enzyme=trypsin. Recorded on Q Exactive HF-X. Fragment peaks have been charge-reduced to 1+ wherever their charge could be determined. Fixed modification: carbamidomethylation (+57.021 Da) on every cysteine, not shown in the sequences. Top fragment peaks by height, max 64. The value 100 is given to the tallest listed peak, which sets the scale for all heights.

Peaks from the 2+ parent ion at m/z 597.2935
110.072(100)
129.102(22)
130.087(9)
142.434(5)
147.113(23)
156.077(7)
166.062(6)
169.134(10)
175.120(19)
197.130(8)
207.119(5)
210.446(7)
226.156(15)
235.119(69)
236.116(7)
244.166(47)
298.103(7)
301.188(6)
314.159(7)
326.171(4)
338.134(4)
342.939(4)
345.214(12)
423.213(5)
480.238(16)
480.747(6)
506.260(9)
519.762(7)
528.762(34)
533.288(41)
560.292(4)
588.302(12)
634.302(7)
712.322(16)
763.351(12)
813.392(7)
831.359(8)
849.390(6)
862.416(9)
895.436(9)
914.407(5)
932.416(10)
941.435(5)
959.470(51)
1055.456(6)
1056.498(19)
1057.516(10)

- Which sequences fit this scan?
  1. HPPVESSDTPK (99%)

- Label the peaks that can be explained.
    147.113 y1
  244.166 y2
  345.214 y3
  634.302 y6
  763.351 y7
  862.416 y8
  959.470 y9
  480.238 y9++
  528.762 y10++
  235.119 b2
  129.102 y1-H2O
  130.087 y1-NH3
  226.156 y2-H2O
  519.762 y10-H2O++
  314.159 b3-H2O
  831.359 b8-H2O
  932.416 b9-H2O
  169.134 int PV-CO
  197.130 int PV
  326.171 int PVE
  110.072 imm H

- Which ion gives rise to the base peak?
  The peak at m/z 110.072 is assigned to imm H, which represents the immonium ion of histidine.

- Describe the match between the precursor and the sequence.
  The deviation from the calculated m/z of 597.2935 is 0.0 ppm.

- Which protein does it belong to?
  DNA (cytosine-5)-methyltransferase 3A (Dnmt3a, Q1LZ53), residues 54 to 64.

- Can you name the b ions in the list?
  b2.